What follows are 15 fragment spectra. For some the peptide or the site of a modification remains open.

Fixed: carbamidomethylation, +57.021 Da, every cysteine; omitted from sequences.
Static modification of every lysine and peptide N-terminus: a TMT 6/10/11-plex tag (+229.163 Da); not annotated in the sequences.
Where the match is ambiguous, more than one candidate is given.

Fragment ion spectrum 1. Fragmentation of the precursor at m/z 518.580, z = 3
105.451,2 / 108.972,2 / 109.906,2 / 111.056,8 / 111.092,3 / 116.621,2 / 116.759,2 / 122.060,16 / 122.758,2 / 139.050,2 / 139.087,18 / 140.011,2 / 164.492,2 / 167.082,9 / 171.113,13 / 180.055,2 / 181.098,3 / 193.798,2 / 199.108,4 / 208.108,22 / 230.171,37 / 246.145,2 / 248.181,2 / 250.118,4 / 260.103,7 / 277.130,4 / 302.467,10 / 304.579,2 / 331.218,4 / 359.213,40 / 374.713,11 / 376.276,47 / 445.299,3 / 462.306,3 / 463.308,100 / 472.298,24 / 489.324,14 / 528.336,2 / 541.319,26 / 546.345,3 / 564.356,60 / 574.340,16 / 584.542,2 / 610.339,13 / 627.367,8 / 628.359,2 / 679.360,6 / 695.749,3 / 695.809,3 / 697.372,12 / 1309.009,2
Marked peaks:
376.276 y1 +K
463.308 y2 +S
564.356 y3 +T
359.213 b1 +E
472.298 b2 +I
445.299 y2-H2O
546.345 y3-H2O
541.319 b3-H3PO4
171.113 internal PT-CO
181.098 internal PT-H2O
199.108 internal PT
230.171 intact tag
Assignment: EIS[+79.9663]SS[+79.9663]PTSK
ID confidence: 65%
Other possibilities: EISS[+79.9663]S[+79.9663]PTSK (prob. 30%)
Positional isomers that this scan does not fully resolve.
Organism: Homo sapiens

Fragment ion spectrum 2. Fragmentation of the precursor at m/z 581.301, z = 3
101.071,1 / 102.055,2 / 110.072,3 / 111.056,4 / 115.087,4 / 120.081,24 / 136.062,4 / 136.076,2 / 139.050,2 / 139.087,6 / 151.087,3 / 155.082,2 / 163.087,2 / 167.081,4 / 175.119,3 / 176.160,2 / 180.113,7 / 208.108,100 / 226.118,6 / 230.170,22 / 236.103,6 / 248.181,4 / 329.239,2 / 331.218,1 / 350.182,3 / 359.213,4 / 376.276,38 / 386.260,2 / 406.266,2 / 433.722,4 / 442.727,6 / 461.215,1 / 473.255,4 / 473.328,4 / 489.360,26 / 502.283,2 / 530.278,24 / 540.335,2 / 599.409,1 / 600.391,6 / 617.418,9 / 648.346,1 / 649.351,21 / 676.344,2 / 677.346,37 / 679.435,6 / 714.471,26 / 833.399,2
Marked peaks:
376.276 y1 +K
489.360 y2 +I
617.418 y3 +Q
714.471 y4 +P
406.266 y5++ +P
359.213 b1 +E
473.255 b2 +N
530.278 b3 +G
677.346 b4 +F
599.409 y3-H2O
600.391 y3-NH3
833.399 b6-H3PO4
331.218 a1
502.283 a3
649.351 a4
226.118 internal PQ
101.071 imm Q
102.055 imm E
120.081 imm F
230.170 intact tag
Assignment: ENGFSS[+79.9663]PPQIK
ID confidence: 90%
Other possibilities: ENGFS[+79.9663]SPPQIK (prob. 10%)
Positional isomers that this scan does not fully resolve.
Mods: phosphorylation on S6
Calculated mass: 1740.8853 Da
Intensity explained: 58%
Organism: Homo sapiens
Order not fixed by the main ion series: S5-S6

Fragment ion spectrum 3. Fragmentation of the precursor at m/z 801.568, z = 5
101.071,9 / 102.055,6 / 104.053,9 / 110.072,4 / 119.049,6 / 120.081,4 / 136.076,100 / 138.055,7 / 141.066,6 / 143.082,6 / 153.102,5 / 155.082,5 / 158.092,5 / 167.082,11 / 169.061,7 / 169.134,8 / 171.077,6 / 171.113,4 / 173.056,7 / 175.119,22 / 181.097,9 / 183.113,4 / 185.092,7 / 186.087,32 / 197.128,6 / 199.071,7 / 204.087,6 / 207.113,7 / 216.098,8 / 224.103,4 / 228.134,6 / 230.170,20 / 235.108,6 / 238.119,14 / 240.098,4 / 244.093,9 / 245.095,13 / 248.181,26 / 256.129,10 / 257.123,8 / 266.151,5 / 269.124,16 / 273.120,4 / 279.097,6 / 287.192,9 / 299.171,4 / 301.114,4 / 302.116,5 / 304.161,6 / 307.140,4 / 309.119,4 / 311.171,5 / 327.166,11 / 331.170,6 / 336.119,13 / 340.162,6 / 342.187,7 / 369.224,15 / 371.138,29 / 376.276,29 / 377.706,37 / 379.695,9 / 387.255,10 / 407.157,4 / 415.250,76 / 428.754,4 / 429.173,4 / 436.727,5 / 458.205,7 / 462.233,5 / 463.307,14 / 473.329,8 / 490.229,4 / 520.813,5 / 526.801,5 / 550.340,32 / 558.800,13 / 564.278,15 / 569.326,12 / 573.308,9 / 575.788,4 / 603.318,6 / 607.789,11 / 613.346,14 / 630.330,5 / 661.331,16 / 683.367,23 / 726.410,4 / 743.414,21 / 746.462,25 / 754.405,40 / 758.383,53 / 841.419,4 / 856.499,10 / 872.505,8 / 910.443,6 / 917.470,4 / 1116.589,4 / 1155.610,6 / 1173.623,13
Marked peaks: none
Assignment: no peptide assigned

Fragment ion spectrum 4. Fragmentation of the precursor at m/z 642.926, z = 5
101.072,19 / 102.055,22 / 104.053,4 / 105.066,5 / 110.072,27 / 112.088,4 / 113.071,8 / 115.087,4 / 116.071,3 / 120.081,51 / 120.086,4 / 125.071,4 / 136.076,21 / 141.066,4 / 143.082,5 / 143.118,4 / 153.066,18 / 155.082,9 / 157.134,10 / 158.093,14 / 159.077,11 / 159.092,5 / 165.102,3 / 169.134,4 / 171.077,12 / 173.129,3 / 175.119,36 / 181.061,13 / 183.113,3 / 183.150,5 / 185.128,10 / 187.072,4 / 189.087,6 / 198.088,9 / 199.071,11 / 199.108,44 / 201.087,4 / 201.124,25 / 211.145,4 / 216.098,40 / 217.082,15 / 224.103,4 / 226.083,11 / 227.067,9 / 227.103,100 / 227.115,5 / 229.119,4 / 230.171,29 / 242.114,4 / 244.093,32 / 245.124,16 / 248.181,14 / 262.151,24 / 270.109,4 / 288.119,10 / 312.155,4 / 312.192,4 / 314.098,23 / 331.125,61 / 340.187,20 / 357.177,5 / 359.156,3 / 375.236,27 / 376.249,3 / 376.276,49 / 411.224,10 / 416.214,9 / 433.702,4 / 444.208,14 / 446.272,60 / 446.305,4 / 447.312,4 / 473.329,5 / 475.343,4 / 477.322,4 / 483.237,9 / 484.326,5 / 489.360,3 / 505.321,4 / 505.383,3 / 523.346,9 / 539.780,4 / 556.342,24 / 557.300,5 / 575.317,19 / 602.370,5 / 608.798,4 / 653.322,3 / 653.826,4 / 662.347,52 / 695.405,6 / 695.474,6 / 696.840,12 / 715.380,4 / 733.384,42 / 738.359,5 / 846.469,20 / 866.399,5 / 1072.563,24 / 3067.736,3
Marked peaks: none
Assignment: no reliable match

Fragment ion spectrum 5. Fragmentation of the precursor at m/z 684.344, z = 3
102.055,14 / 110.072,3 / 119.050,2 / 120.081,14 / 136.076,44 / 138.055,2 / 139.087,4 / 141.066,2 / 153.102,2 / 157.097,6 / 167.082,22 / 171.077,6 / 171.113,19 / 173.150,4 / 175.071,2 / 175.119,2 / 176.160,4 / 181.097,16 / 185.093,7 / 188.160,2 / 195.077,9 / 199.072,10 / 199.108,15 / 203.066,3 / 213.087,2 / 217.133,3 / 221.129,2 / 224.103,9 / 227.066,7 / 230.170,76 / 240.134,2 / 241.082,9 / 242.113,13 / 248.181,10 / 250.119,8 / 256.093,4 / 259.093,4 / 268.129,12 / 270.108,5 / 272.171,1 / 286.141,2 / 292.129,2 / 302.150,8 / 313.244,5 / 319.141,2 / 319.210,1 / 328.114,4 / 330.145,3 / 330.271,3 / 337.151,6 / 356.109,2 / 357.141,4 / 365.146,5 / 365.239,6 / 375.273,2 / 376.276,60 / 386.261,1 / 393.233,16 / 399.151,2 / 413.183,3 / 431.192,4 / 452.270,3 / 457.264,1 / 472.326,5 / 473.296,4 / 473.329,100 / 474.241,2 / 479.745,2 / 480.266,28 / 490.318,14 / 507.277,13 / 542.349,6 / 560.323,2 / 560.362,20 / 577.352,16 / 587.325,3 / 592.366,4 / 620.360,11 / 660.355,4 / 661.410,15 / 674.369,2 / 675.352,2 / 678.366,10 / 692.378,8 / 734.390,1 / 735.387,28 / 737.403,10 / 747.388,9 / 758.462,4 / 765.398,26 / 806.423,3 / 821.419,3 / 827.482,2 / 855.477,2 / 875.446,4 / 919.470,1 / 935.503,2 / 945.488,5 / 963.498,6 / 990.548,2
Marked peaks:
376.276 y1 +K
473.329 y2 +P
560.362 y3 +S
661.410 y4 +T
758.462 y5 +P
393.233 b1 +Y
480.266 b2 +S
678.366 b4 +PT
765.398 b5 +S
963.498 b7 +PT
542.349 y3-H2O
272.171 y3-NH3++
827.482 y6-H3PO4
990.548 y7-H3PO4
660.355 b4-H2O
747.388 b5-H2O
945.488 b7-H2O
365.239 a1
452.270 a2
737.403 a5
935.503 a7
157.097 internal SP-CO
167.082 internal SP-H2O
171.113 internal PT-CO
181.097 internal PT-H2O
185.093 internal SP
199.108 internal PT
268.129 internal SPT-H2O
286.141 internal SPT
136.076 imm Y
230.170 intact tag
Assignment: YSPTSPTYS[+79.9663]PTSPK
ID confidence: 98%
Mods: phosphorylation on S9
Calculated mass: 2050.0066 Da
Intensity explained: 61%
Organism: Homo sapiens
Order not fixed by the main ion series: P3-T4, P6-T7, Y8-S9

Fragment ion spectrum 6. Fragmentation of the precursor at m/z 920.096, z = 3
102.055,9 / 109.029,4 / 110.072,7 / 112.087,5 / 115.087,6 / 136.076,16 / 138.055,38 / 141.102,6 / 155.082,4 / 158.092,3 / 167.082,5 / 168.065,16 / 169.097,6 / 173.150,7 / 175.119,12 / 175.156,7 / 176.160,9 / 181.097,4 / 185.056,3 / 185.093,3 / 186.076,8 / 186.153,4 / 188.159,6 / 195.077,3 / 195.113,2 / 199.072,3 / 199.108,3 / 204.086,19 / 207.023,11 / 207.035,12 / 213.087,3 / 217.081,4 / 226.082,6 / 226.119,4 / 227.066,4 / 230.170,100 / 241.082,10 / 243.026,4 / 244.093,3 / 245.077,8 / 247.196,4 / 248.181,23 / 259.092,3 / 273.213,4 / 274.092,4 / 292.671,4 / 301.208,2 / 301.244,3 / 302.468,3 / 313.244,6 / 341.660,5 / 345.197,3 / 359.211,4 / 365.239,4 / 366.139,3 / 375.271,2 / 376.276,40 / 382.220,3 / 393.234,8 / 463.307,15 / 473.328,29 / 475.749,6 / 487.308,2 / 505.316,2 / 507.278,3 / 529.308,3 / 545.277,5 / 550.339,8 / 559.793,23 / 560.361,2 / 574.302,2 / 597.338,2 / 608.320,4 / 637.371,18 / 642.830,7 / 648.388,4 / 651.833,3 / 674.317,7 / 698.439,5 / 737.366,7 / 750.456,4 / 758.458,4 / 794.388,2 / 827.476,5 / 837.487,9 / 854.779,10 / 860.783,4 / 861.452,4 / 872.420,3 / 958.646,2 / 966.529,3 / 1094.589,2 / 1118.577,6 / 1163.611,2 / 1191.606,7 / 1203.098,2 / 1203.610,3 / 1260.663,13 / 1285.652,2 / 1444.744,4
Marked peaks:
376.276 y1 +K
463.307 y2 +S
550.339 y3 +S
637.371 y4 +S
750.456 y5 +L
837.487 y6 +S
966.529 y7 +E
1094.589 y8 +Q
393.234 b1 +Y
507.278 b2 +N
608.320 b3 +T
737.366 b4 +E
794.388 b5 +G
475.749 b6++ +R
1163.611 y9-H3PO4
1260.663 y10-H3PO4
1444.744 y12-H3PO4
1118.577 b8-H3PO4
559.793 b8-H3PO4++
651.833 b10-H3PO4++
365.239 a1
102.055 imm E
112.087 imm R-NH3
136.076 imm Y
230.170 intact tag
Assignment: YNTEGRVS[+79.9663]PSPS[+79.9663]QESLSSSK
ID confidence: 90%
Other possibilities: YNTEGRVS[+79.9663]PS[+79.9663]PSQESLSSSK (prob. 5%)
Positional isomers that this scan does not fully resolve.
Mods: phosphorylation on S8 and phosphorylation on S12
Calculated mass: 2757.2665 Da
Intensity explained: 41%
Organism: Homo sapiens
Order not fixed by the main ion series: V7-S12

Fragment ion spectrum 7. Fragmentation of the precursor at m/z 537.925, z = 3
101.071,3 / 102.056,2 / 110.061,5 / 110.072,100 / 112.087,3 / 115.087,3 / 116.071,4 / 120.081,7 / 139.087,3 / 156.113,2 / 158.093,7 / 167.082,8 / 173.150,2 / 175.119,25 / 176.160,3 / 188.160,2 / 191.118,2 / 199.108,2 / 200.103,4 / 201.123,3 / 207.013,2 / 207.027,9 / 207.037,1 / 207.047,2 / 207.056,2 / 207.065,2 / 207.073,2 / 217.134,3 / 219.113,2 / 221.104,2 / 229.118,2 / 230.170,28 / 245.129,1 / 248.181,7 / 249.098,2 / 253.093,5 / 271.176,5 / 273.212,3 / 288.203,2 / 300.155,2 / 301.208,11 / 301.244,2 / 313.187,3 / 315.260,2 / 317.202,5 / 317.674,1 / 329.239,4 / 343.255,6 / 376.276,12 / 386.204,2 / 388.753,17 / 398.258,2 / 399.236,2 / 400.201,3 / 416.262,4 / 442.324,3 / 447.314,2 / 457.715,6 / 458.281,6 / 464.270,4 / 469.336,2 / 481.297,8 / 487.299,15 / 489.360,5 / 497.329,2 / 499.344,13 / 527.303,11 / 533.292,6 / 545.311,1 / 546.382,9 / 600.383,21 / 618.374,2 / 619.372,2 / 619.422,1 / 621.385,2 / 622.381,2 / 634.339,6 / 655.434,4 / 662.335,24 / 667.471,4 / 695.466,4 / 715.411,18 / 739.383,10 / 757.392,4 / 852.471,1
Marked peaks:
175.119 y1 +R
288.203 y2 +L
416.262 y3 +Q
487.299 y4 +A
600.383 y5 +L
715.411 y6 +D
852.471 y7 +H
317.202 b1 +S
464.270 b2 +F
158.093 y1-NH3
271.176 y2-NH3
398.258 y3-H2O
399.236 y3-NH3
533.292 b3-H3PO4
662.335 b4-H3PO4
400.201 b5-H3PO4++
457.715 b6-H3PO4++
200.103 internal AQ
201.123 internal DL-CO
229.118 internal DL
253.093 internal HD
300.155 internal DLA
313.187 internal LAQ
101.071 imm Q
102.056 imm E
110.072 imm H
112.087 imm R-NH3
120.081 imm F
230.170 intact tag
Assignment: SFS[+79.9663]EHDLAQLR
ID confidence: 90%
Mods: phosphorylation on S3
Calculated mass: 1610.7657 Da
Intensity explained: 57%
Organism: Homo sapiens
Order not fixed by the main ion series: S3-E4

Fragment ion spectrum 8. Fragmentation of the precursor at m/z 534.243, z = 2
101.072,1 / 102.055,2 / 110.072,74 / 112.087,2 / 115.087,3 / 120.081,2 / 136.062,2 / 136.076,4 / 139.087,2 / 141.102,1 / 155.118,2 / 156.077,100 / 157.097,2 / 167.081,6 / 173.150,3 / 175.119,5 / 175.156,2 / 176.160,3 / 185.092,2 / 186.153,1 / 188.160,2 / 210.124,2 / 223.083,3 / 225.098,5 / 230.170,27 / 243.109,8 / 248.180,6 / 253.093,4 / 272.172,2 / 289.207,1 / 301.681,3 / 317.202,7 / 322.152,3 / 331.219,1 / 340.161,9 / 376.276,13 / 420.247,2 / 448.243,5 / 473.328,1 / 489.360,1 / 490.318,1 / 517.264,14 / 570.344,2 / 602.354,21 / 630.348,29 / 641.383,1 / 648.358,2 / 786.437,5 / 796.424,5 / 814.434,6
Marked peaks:
156.077 y1 +H
243.109 y2 +S
340.161 y3 +P
317.202 b1 +S
448.243 b2 +M
225.098 y2-H2O
322.152 y3-H2O
517.264 b3-H3PO4
630.348 b4-H3PO4
814.434 b6-H3PO4
289.207 a1
420.247 a2
157.097 internal PS-CO
167.081 internal PS-H2O
185.092 internal PS
110.072 imm H
230.170 intact tag
Assignment: SMS[+79.9663]LPSH
ID confidence: 98%
Mods: phosphorylation on S3
Calculated mass: 1066.4721 Da
Intensity explained: 73%
Organism: Homo sapiens
Order not fixed by the main ion series: S3-L4

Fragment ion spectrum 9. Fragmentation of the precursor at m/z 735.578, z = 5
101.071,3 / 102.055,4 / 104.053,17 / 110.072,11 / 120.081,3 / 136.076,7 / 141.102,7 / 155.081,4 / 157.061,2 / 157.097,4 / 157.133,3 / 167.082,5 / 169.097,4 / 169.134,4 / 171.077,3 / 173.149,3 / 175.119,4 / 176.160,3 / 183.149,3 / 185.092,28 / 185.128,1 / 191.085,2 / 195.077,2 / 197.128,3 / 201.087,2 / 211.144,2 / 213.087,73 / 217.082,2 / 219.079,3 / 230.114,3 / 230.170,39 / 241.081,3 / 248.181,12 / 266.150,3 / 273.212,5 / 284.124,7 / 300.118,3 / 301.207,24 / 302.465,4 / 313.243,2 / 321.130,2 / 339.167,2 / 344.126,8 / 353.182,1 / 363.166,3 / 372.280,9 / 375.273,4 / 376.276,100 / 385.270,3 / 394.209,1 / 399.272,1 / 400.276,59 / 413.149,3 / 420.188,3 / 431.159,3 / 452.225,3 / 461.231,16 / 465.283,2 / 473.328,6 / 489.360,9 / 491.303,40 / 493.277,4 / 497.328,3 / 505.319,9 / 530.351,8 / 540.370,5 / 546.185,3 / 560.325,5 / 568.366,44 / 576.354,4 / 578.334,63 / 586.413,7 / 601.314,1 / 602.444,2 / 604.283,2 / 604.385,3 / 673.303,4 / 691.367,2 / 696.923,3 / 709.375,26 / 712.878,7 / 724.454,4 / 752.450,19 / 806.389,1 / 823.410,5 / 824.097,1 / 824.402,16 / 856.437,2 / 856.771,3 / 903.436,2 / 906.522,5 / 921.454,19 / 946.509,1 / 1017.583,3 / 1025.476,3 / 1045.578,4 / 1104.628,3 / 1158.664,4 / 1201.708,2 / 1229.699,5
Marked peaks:
376.276 y1 +K
491.303 y2 +D
578.334 y3 +S
709.375 y4 +M
824.402 y5 +D
921.454 y6 +P
461.231 y6++
301.207 b1 +A
400.276 b2 +V
497.328 b3 +P
568.366 b4 +A
752.450 b6 +PS
906.522 b8 +PG
1104.628 b10 +PT
823.410 b23+++
856.437 b24+++ +V
560.325 y3-H2O
691.367 y4-H2O
806.389 y5-H2O
903.436 y6-H2O
452.225 y6-H2O++
712.878 b13-H3PO4++
273.212 a1
372.280 a2
540.370 a4
724.454 a6
141.102 internal PA-CO
155.081 internal PG
157.097 internal GV
157.133 internal LA-CO
167.082 internal PS-H2O
169.097 internal PA
169.134 internal VP-CO
185.092 internal PS
185.128 internal LA
191.085 internal MS-CO
197.128 internal VP
213.087 internal PD
219.079 internal MS
266.150 internal PAP
284.124 internal APD
339.167 internal PSPG
344.126 internal PDM
353.182 internal PAPS
394.209 internal PPAAG
431.159 internal PDMS
493.277 internal PPAAGV
546.185 internal PDMSD
604.283 internal PGPTHN
102.055 imm E
104.053 imm M
110.072 imm H
230.170 intact tag
856.771 b24+++ iso1
Assignment: AVPAPSPGPTHNS[+79.9663]PELGRPPAAGVLAPDMSDK isolated at M+2
ID confidence: 90%
Mods: phosphorylation on S13
Calculated mass: 3670.8584 Da
Intensity explained: 82%
Organism: Homo sapiens
Order not fixed by the main ion series: P5-S6, P7-G8, P9-T10, H11-G23, L25-A26

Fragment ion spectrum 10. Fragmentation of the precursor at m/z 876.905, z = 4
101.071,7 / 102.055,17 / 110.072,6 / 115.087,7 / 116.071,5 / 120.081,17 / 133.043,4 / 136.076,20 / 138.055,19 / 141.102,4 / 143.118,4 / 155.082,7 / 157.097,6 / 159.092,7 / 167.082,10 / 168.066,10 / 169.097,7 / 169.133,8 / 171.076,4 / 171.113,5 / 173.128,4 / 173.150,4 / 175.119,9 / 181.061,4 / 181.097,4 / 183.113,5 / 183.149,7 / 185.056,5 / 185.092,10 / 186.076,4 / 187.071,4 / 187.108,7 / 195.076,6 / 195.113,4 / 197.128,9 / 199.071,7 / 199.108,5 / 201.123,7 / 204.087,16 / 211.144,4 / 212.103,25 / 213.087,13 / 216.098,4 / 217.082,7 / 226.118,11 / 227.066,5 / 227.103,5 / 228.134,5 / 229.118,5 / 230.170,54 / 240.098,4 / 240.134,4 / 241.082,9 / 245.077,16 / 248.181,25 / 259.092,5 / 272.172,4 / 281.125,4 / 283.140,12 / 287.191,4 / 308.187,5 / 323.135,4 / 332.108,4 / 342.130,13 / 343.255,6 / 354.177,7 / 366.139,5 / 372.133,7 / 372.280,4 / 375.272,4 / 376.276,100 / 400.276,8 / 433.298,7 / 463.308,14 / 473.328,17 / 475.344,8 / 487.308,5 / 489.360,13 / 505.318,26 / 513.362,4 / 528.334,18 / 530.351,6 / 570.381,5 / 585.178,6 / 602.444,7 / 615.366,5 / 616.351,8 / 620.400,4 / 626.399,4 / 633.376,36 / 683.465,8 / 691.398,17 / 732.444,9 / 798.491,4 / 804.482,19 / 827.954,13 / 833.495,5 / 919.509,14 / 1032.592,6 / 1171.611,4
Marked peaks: none
Assignment: no confident match

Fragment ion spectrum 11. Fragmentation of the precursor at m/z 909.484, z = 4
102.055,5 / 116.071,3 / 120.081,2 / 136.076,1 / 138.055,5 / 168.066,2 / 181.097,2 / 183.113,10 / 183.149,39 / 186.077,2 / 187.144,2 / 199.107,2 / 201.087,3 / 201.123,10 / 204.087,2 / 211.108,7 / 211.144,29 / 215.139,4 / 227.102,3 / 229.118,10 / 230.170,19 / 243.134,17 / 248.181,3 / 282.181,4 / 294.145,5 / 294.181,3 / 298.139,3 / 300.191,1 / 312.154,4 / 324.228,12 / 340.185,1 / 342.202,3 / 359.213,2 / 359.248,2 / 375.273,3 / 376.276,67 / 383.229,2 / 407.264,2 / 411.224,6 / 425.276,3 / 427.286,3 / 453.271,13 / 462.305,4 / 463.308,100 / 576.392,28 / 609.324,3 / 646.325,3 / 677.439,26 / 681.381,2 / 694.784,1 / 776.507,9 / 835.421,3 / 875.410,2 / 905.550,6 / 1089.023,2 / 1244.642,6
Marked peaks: none
Assignment: unidentified

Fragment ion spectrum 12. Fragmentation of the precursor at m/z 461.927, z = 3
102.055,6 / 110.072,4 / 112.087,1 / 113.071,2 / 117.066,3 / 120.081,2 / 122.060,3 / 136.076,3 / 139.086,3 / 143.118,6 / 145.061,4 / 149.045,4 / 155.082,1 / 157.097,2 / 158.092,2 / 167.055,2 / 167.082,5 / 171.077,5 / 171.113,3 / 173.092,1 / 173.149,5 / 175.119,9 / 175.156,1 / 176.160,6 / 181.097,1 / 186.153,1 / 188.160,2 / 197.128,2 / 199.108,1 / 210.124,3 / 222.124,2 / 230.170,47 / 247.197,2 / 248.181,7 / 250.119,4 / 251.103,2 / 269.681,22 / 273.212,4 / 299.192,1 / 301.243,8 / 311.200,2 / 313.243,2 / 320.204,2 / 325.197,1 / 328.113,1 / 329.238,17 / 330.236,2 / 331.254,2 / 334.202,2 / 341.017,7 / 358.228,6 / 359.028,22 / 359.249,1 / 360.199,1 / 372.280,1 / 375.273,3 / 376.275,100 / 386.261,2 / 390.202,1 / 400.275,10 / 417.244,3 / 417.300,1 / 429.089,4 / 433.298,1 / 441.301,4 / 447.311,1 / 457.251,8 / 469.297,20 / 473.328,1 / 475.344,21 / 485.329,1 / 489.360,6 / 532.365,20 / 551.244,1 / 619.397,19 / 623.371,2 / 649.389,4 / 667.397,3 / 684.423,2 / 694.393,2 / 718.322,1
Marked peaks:
376.275 y1 +K
475.344 y2 +V
532.365 y3 +G
619.397 y4 +S
329.238 b1 +V
400.275 b2 +A
359.249 y1-NH3
469.297 b3-H3PO4
667.397 b5-H3PO4
301.243 a1
372.280 a2
117.066 internal SG-CO
145.061 internal SG
157.097 internal GV
171.113 internal PT-CO
181.097 internal PT-H2O
199.108 internal PT
230.170 intact tag
330.236 b1 iso1
Assignment: VAS[+79.9663]PTSGVK
ID confidence: 98%
Mods: phosphorylation on S3
Calculated mass: 1382.7576 Da
Intensity explained: 56%
Organism: Homo sapiens
Order not fixed by the main ion series: S3-T5

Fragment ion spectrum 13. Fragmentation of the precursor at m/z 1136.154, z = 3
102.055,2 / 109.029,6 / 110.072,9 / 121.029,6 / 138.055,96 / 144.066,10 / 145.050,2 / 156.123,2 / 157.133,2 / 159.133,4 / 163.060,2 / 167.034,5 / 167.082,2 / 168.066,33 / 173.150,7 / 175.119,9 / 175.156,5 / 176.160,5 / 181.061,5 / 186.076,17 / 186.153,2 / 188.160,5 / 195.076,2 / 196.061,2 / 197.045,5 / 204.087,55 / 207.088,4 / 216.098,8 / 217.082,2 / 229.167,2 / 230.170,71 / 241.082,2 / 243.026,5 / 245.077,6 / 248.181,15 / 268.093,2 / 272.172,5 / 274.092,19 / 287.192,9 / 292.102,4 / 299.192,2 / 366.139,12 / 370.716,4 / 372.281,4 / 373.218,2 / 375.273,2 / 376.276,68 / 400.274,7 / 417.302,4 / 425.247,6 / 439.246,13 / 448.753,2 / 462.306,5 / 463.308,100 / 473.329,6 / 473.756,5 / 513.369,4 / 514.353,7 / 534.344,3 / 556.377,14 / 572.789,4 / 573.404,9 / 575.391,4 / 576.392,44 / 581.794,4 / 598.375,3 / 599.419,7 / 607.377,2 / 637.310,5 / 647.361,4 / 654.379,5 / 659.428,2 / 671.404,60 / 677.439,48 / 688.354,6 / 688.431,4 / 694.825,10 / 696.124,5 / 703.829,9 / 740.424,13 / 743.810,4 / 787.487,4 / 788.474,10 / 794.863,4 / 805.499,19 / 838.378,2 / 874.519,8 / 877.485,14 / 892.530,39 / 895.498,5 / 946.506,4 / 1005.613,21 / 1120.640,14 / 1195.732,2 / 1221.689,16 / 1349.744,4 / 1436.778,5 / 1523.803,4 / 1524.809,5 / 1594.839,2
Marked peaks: none
Assignment: unassigned

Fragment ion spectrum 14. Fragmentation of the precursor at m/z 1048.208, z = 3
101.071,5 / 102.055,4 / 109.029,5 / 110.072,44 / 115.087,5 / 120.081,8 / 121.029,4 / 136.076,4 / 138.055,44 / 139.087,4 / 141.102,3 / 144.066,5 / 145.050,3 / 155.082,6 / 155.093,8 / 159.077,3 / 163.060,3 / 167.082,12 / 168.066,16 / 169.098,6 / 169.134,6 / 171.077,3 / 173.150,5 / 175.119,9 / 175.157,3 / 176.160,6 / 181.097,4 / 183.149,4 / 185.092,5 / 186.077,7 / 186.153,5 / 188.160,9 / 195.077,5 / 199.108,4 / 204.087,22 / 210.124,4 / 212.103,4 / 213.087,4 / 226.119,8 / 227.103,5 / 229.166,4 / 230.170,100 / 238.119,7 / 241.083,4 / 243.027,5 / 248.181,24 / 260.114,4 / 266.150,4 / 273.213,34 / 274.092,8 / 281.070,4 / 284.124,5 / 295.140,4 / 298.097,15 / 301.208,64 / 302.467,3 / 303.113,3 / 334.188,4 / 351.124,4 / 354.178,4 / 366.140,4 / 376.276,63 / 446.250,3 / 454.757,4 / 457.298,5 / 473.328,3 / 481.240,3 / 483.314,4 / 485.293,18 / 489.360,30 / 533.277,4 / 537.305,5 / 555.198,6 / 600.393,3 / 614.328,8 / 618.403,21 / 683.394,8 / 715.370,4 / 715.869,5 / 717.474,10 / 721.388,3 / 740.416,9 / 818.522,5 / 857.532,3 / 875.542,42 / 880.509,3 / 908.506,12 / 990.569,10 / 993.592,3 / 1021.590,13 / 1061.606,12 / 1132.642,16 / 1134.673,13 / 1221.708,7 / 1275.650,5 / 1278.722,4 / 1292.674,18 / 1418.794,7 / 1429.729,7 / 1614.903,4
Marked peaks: none
Assignment: not identified

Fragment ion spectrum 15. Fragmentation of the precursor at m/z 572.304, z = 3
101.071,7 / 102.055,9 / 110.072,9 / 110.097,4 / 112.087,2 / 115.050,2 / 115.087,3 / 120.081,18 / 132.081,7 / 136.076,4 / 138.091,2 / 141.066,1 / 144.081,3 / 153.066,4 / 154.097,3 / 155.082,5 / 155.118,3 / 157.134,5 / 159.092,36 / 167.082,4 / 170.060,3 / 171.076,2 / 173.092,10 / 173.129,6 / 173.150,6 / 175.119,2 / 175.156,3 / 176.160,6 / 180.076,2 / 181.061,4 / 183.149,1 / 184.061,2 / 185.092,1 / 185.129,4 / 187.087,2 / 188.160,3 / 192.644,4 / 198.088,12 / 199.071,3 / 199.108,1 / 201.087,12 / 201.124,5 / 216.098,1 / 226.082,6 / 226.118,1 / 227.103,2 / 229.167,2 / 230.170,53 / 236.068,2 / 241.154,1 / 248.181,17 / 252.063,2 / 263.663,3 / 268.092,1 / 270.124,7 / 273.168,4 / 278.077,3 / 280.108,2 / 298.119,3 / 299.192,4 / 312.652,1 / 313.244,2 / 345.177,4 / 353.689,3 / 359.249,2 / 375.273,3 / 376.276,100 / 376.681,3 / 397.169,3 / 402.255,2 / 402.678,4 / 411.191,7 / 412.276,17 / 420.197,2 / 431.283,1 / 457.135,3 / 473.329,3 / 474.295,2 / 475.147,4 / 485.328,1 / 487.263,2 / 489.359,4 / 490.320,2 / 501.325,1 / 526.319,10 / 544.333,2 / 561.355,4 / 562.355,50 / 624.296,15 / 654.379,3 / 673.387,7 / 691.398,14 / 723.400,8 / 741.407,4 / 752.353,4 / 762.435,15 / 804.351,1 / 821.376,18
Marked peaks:
376.276 y1 +K
562.355 y2 +W
691.398 y3 +E
762.435 y4 +A
397.169 b1 +S[+79.9663]
624.296 b3 +LN
752.353 b4 +Q
359.249 y1-NH3
273.168 y2-NH3++
673.387 y3-H2O
412.276 b2-H3PO4
526.319 b3-H3PO4
654.379 b4-H3PO4
741.407 b5-H3PO4
821.376 b5-H2O
157.134 internal LA-CO
173.092 internal AE-CO
173.129 internal SL-CO
185.129 internal LA
198.088 internal QS-H2O
201.087 internal AE
201.124 internal SL
216.098 internal QS
101.071 imm Q
102.055 imm E
159.092 imm W
230.170 intact tag
Assignment: S[+79.9663]LNQSLAEWK isolated at M+1
ID confidence: 99%
Mods: phosphorylation on S1
Calculated mass: 1712.8904 Da
Intensity explained: 64%
Organism: Homo sapiens
Order not fixed by the main ion series: L2-N3, S5-L6

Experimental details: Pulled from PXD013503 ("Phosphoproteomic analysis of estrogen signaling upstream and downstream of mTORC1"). Sample: Homo sapiens. For these measurements the instrument was Q Exactive.